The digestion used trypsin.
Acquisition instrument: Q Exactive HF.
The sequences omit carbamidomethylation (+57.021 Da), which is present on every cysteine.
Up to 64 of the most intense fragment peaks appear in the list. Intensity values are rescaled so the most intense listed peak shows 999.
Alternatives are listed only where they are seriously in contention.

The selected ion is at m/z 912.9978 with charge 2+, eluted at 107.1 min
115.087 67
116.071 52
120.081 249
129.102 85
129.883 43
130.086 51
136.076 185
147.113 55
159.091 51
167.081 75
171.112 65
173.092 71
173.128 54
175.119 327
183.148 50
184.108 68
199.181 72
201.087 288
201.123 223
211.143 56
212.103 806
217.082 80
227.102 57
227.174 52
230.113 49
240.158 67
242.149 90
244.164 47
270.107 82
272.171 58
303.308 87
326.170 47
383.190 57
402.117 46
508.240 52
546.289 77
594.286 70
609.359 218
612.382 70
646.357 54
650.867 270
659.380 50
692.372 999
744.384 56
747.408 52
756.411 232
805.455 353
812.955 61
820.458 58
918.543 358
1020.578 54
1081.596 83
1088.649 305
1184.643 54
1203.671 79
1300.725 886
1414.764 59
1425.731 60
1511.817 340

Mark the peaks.
imm(Y) 136.076; GL internal 171.112; a2 173.092; y1 175.119; LP-CO internal 183.148; PN-CO internal 184.108; LL-CO internal 199.181; b2 201.087; LP internal 211.143; PN internal 212.103; LL internal 227.174; PDG internal 270.107; PDGL internal 383.190; b5-NH3 508.240; PNPDGL internal 594.286; PDGLLL internal 609.359; y12++ 650.867; y6 692.372; y14-H2O++ 747.408; y14++ 756.411; y7 805.455; y15++ 812.955; y8 918.543; y10 1088.649; y11 1203.671; y12 1300.725; y13 1414.764; y14 1511.817

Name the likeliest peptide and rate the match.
{"AELPNPDGLLLPGTYVR": "99%"}